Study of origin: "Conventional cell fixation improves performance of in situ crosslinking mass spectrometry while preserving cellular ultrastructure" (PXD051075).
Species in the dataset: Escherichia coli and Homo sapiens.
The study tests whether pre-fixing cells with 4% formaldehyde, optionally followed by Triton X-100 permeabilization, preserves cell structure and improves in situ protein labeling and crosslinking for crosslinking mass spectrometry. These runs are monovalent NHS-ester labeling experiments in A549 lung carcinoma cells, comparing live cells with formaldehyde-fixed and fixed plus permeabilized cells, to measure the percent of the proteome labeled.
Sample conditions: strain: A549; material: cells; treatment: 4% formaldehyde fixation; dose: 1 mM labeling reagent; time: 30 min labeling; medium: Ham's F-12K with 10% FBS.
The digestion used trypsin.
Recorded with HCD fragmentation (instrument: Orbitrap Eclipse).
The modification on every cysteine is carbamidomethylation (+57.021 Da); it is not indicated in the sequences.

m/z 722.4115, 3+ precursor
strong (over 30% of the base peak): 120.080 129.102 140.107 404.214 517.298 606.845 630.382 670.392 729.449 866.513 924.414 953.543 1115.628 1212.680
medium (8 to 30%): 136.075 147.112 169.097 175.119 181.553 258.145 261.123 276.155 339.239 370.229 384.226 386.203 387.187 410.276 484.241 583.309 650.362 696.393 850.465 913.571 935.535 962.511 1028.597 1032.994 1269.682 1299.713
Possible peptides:
#1 APLKPYPVSPSDK(prop)VLIQEK, 90%
Mods: propionylation on K13 | Elemental formula: C101H165N23O29 | Theoretical neutral mass: 2164.2144 Da | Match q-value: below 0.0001 | Protein: Isoleucine--tRNA ligase, cytoplasmic (IARS1, P41252) | Organism: Homo sapiens | Order not fixed by the main ion series: A1-P2, L3-K4, P5-Y6
Annotation: 606.85 y10(2+); 630.38 y5; 1212.68 y10; 953.54 b9; 129.10 y1-H2O; 729.45 y6; 517.30 y4; 866.51 b8; 670.39 b6; 1115.63 y9; 404.21 y3; 1299.71 y11; 384.23 b7(2+); 1028.60 y8; 650.36 y11(2+); 387.19 y3-NH3; 136.08 immonium Y; 386.20 y3-H2O; 147.11 y1; 276.16 y2; 169.10 b2; 261.12 internal-PY; 696.39 internal-PSDK(prop)VL; 410.28 b4; 484.24 internal-PSDK(prop); 339.24 internal-PLK; 583.31 internal-PSDK(prop)V; 258.15 y2-H2O; 913.57 y7; 935.54 b9-H2O